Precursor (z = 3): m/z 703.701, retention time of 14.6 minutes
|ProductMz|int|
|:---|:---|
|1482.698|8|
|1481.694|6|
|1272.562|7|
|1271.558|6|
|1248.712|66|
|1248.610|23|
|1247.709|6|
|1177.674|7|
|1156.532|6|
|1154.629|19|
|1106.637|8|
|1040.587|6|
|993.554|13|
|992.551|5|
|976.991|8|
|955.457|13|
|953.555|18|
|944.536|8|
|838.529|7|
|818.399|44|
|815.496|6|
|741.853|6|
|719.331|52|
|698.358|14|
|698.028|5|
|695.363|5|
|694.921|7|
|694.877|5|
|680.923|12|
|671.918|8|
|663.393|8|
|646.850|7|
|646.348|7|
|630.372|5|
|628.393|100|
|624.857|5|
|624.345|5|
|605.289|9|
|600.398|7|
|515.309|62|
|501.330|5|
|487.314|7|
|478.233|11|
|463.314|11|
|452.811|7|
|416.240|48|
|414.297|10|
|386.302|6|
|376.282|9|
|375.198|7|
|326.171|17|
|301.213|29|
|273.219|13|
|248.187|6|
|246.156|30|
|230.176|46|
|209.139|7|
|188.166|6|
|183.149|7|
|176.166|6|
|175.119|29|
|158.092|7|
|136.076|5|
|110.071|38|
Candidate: [+229.1629]-ADVLPLDSNHVNTEEAR - 0.99
Molecular formula: C86[13C]4H146N25[15N]O32
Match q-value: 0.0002
Source protein: Aspartate--tRNA ligase (aspS, Q8XCI7)
Observed mass: 2108.081 Da
Peak labels: 628.393 is b4 | 515.309 is b3 | 719.331 is y6 | 818.399 is y7 | 110.071 is imm H | 246.156 is y2 | 175.119 is y1 | 1154.629 is b9 | 953.555 is b7 | 326.171 is int. PLD | 955.457 is y8 | 478.233 is y8²⁺ | 605.289 is y5 | 1482.698 is y13 iso1 | 646.850 is b10²⁺ iso1 | 646.348 is b10²⁺ | 487.314 is a3 | 838.529 is b6 | 158.092 is y1-NH3 | 1272.562 is y11 iso1 | 375.198 is y3 | 1156.532 is y10 | 1271.558 is y11 | 1481.694 is y13 | 1040.587 is b8 | 698.028 is precursor-NH3³⁺

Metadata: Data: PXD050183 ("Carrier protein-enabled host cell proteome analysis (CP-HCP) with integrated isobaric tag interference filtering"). The sample was prepared from Escherichia coli. Sample details: strain: DH5-alpha; material: cell lysate digest; medium: LB broth. Protease: trypsin. The instrument was Orbitrap Fusion, and the fragmentation method was HCD.